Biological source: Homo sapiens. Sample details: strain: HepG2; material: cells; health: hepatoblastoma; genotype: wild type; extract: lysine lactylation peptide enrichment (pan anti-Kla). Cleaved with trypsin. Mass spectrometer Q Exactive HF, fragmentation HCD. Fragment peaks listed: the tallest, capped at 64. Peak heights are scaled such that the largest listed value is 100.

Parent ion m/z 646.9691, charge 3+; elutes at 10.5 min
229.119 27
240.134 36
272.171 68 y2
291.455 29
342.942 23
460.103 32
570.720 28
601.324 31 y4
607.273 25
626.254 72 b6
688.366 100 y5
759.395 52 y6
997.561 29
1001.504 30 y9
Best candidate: SHESNAPGSAGGQASEK[Lactyl]PR [0.40]
Precursor neutral mass: 1937.885 Da